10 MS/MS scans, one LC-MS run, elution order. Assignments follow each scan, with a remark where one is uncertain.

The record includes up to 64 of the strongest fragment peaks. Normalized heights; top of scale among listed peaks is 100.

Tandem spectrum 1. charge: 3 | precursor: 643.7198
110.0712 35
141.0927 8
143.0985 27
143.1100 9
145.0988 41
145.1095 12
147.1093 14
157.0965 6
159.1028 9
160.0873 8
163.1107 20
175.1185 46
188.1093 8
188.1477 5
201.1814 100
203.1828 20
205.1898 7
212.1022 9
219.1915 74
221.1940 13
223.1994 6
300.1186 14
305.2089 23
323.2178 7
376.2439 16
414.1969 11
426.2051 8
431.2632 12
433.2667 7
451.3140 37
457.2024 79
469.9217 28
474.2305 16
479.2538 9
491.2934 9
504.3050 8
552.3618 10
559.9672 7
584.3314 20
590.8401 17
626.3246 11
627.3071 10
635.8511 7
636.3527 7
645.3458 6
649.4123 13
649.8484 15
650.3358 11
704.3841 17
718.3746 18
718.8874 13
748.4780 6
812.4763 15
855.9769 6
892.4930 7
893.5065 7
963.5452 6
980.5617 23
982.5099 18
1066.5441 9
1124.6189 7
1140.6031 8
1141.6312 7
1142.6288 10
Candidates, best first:
* (+304.21)-AAGK(+304.21)EDVPTK(+304.21) picked at isotope +1 - 80%
Measured neutral mass: 1928.138 Da (M+1 peak)
Peak annotations: 305.2089: tag ion; 376.2439: b1; 451.3140: y1; 504.3050: b3; 552.3618: y2; 590.8401: b6²⁺; 649.4123: y3; 748.4780: y4

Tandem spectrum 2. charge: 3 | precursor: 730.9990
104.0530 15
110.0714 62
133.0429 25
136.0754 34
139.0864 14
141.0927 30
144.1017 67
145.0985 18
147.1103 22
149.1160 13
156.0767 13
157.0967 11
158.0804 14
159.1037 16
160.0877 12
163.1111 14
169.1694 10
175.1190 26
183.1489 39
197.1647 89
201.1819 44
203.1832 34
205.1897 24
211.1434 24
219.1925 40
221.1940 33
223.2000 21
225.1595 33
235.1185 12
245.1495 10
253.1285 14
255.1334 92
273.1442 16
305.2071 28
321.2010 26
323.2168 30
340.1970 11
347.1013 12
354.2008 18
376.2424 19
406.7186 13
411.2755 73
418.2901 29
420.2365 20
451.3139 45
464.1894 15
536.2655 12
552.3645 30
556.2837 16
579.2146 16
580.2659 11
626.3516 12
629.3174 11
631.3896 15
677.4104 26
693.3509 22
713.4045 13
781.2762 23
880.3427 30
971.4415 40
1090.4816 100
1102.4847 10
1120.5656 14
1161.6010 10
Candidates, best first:
* (+304.21)-DC(+57.02)LYDMC(+57.02)SC(+57.02)ETK(+304.21) picked at isotope +1 - 90%
PTMs: an iTRAQ 8-plex tag on the N-terminus, carbamidomethylation on C2, carbamidomethylation on C7, carbamidomethylation on C9 and an iTRAQ 8-plex tag on K12
Molecular formula: C75[13C]14H144N22[15N]2O31S4
Organism: Penaeus vannamei
Measured neutral mass: 2189.975 Da (M+1 peak)
Peak annotations: 104.0530: M immonium; 133.0429: C(cam) immonium; 136.0754: Y immonium; 420.2365: b1; 451.3139: y1; 552.3645: y2; 580.2659: b2; 693.3509: b3; 971.4415: b5; 1102.4847: b6

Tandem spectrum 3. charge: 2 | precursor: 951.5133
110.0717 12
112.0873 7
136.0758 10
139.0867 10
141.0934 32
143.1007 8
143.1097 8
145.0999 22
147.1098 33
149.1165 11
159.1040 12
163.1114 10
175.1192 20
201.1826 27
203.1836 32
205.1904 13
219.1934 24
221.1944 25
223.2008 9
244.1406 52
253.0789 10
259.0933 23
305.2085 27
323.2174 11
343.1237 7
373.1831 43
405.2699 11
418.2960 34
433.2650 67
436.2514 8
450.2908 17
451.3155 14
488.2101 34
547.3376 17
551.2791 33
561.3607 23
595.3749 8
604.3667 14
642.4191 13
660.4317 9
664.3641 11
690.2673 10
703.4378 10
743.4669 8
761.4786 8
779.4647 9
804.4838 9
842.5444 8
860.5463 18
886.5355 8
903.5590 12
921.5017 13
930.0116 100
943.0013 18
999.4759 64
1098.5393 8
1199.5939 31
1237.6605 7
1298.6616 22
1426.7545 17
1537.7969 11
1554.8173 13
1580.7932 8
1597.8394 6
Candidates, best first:
* (+304.21)-MDIPDTTIDSGK(+304.21) picked at isotope +1 - 50%
Measured neutral mass: 1901.012 Da (M+1 peak)
Peak annotations: 436.2514: b1; 451.3155: y1; 551.2791: b2; 595.3749: y3; 664.3641: b3; 1237.6605: y9

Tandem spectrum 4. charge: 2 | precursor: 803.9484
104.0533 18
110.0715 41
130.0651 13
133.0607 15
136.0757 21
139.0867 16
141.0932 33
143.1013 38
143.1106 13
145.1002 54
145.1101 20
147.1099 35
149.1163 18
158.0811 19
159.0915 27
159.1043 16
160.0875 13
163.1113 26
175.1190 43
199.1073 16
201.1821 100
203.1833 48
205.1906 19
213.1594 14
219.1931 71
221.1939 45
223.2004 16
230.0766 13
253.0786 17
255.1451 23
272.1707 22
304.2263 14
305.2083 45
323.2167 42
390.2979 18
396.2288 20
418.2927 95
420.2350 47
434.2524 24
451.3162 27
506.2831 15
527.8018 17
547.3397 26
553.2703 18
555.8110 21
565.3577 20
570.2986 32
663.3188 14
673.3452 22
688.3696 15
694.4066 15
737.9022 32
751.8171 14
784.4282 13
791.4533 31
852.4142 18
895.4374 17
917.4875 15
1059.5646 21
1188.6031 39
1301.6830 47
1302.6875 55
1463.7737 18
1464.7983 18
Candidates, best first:
* (+304.21)-IEFQTLPSNPR picked at isotope +1 - 99%
PTMs: an iTRAQ 8-plex tag on the N-terminus
Molecular formula: C65[13C]7H116N19[15N]O21
Organism: Penaeus vannamei
Measured neutral mass: 1605.882 Da (M+1 peak)
Peak annotations: 175.1190: y1; 255.1451: y2-NH3; 272.1707: y2; 390.2979: a1; 418.2927: b1; 547.3397: b2; 553.2703: y5-NH3; 570.2986: y5; 694.4066: b3; 784.4282: y7; 1059.5646: y9; 1188.6031: y10

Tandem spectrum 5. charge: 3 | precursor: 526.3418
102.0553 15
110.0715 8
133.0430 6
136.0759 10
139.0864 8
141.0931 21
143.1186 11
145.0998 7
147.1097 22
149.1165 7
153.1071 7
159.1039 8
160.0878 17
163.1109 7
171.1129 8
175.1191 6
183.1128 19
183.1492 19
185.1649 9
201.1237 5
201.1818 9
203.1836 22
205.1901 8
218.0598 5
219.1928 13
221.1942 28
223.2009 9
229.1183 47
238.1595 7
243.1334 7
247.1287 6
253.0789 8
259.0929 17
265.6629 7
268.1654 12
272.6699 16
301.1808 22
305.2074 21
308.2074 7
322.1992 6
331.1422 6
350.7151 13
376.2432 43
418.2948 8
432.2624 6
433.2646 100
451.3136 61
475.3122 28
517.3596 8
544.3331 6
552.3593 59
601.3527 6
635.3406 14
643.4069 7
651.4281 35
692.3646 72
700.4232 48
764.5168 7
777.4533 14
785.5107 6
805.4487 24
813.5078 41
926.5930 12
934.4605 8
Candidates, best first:
* (+304.21)-QPIGLIVTK(+304.21) - 99%
PTMs: an iTRAQ 8-plex tag on the N-terminus and an iTRAQ 8-plex tag on K9
Molecular formula: C59[13C]14H129N17[15N]2O18
Precursor error: -8.7 ppm
Organism: Penaeus vannamei
Measured neutral mass: 1576.004 Da
Peak annotations: 268.1654: int. PIG; 305.2074: tag ion; 433.2646: b1; 451.3136: y1; 552.3593: y2; 643.4069: b3; 651.4281: y3; 700.4232: b4; 764.5168: y4; 785.5107: a5; 813.5078: b5; 926.5930: b6

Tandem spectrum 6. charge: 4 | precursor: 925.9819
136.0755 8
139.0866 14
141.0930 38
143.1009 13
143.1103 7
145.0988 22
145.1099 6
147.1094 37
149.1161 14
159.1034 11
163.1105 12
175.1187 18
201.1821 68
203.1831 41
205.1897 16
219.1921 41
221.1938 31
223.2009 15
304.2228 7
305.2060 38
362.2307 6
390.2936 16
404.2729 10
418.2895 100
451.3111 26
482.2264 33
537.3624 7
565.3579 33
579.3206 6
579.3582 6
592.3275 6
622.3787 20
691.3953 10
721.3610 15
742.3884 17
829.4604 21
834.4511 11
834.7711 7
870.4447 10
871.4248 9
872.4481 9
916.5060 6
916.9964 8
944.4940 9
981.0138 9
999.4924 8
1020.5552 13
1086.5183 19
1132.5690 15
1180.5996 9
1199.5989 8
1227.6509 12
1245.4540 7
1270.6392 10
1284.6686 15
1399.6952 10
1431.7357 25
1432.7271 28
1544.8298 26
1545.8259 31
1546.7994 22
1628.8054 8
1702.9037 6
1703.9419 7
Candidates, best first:
* (+304.21)-GTEEIK(+304.21)DNEDK(+304.21)EEALSQEYGFTVR picked at isotope +1 - 95%
PTMs: an iTRAQ 8-plex tag on the N-terminus, an iTRAQ 8-plex tag on K6 and an iTRAQ 8-plex tag on K11
Molecular formula: C139[13C]21H255N40[15N]3O56
Organism: Penaeus vannamei
Measured neutral mass: 3699.898 Da (M+1 peak)
Peak annotations: 136.0755: Y immonium; 175.1187: y1; 362.2307: b1; 579.3206: y5; 592.3275: b3; 691.3953: b7²⁺; 721.3610: b4; 742.3884: y6; 834.4511: b5; 870.4447: b10²⁺; 871.4248: y7; 981.0138: y14²⁺; 999.4924: y8; 1086.5183: y9; 1199.5989: y10; 1270.6392: y11; 1399.6952: y12; 1545.8259: y21-H2O²⁺

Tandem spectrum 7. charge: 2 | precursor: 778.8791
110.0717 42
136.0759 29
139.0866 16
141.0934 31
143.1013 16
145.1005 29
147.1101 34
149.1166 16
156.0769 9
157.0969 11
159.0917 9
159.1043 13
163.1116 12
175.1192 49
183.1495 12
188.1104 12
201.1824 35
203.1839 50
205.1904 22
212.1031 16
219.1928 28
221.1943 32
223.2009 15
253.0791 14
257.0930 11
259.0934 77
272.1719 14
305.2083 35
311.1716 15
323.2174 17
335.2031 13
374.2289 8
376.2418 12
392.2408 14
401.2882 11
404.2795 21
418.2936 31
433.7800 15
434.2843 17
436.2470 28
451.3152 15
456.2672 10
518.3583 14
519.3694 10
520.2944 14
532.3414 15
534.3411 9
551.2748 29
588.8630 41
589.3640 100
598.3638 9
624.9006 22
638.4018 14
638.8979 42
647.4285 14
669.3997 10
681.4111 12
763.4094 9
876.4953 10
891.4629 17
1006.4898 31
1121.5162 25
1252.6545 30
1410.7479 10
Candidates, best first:
* (+304.21)-MN(+0.98)DEMTELIR - 80%
Measured neutral mass: 1555.744 Da
Peak annotations: 175.1192: y1; 401.2882: y3; 891.4629: y7; 1006.4898: y8; 1121.5162: y9

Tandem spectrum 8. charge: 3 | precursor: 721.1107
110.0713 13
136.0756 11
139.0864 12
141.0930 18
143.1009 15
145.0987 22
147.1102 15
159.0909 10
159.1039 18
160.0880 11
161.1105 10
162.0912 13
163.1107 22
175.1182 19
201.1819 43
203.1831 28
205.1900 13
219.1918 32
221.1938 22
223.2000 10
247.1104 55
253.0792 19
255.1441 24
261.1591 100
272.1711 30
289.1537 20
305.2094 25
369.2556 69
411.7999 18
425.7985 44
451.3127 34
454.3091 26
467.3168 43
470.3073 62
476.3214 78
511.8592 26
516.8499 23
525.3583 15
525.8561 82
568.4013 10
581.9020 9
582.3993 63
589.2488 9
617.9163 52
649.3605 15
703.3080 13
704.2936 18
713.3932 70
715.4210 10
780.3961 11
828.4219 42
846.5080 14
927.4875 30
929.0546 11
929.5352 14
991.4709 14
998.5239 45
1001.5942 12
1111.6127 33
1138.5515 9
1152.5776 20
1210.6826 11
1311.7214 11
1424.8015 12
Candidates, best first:
* (+304.21)-K(+304.21)LTVIAVDGADVVPR - 99%
PTMs: an iTRAQ 8-plex tag on the N-terminus and an iTRAQ 8-plex tag on K1
Molecular formula: C83[13C]14H169N25[15N]2O27
Precursor error: +0.5 ppm
Organism: Penaeus vannamei
Measured neutral mass: 2160.310 Da
Peak annotations: 175.1182: y1; 255.1441: y2-NH3; 272.1711: y2; 305.2094: tag ion; 369.2556: b1²⁺; 425.7985: b2²⁺; 467.3168: b3-H2O²⁺; 470.3073: y4; 476.3214: b3²⁺; 516.8499: b4-H2O²⁺; 525.8561: b4²⁺; 582.3993: b5²⁺; 617.9163: b6²⁺; 713.3932: y7; 715.4210: precursor-NH3³⁺; 828.4219: y8; 846.5080: b11²⁺; 927.4875: y9; 998.5239: y10; 1111.6127: y11; 1210.6826: y12; 1311.7214: y13; 1424.8015: y14

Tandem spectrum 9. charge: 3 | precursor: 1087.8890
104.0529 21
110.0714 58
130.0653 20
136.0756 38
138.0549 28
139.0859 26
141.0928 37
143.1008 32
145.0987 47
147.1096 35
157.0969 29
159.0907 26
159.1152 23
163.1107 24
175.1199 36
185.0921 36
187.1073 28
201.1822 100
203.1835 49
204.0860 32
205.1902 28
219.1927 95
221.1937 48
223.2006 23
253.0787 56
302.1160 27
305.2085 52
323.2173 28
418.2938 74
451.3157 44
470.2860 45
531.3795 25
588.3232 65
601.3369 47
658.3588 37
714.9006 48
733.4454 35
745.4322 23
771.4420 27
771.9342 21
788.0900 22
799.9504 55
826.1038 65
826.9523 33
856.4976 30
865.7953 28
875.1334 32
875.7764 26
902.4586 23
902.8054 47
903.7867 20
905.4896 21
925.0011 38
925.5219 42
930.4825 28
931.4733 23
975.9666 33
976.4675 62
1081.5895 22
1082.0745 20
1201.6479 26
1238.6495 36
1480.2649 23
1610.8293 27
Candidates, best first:
* (+304.21)-K(+304.21)SDFDNLIGIHPTDAENFTTMSVT - 90%
PTMs: an iTRAQ 8-plex tag on the N-terminus and an iTRAQ 8-plex tag on K1
Molecular formula: C129[13C]14H225N35[15N]2O47S
Precursor error: -1.0 ppm
Organism: Penaeus vannamei
Measured neutral mass: 3260.645 Da
Peak annotations: 104.0529: M immonium; 110.0714: H immonium; 470.2860: b3²⁺; 601.3369: b5²⁺; 658.3588: b6²⁺; 714.9006: b7²⁺; 771.4420: b8²⁺; 799.9504: b9²⁺; 856.4976: b10²⁺; 1081.5895: b14²⁺; 1238.6495: b17²⁺

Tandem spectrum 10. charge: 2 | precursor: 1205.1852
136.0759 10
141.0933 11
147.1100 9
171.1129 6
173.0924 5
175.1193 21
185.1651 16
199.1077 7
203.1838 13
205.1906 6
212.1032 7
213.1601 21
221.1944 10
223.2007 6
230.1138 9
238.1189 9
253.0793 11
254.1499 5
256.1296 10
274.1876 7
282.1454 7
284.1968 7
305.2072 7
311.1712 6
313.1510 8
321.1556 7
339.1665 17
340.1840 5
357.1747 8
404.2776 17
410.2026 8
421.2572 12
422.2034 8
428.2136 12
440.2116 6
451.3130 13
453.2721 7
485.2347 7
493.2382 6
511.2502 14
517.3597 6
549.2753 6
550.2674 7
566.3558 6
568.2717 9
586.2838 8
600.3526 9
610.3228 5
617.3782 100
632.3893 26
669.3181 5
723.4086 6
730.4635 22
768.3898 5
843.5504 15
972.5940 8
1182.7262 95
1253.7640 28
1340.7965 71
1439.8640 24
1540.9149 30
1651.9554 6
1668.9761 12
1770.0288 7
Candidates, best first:
* LVATGPTTQTVSAPLEIIPVFVR - 99%
PTMs: none
Molecular formula: C111H185N27O32
Precursor error: -5.0 ppm
Measured neutral mass: 2408.356 Da
Peak annotations: 171.1129: int. VA; 173.0924: int. AT; 175.1193: y1; 185.1651: a2; 199.1077: int. PT; 212.1032: int. TQ-H2O; 213.1601: b2; 230.1138: int. TQ; 238.1189: int. TGP-H2O; 256.1296: int. TGP; 274.1876: y2; 284.1968: b3; 357.1747: int. TGPT; 421.2572: y3; 428.2136: int. PTTQ; 453.2721: int. PLEI; 566.3558: int. PLEII; 600.3526: y5-NH3; 617.3782: y5; 723.4086: b8-H2O; 730.4635: y6; 843.5504: y7; 972.5940: y8; 1182.7262: y10; 1253.7640: y11; 1340.7965: y12; 1439.8640: y13; 1540.9149: y14; 1651.9554: y15-NH3; 1668.9761: y15; 1770.0288: y16

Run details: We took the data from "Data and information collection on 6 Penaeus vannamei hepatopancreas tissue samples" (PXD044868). Source species: Penaeus vannamei. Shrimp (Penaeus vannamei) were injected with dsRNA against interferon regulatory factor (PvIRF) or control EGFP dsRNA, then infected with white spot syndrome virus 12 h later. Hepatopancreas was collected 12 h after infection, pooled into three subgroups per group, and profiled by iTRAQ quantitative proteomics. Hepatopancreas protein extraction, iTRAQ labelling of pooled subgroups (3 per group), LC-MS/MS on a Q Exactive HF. Conditions of this sample: material: hepatopancreas; treatment: white spot syndrome virus infection; time: 12 h post infection. Protein cleavage by trypsin. The experiment used Q Exactive HF as its mass spectrometer.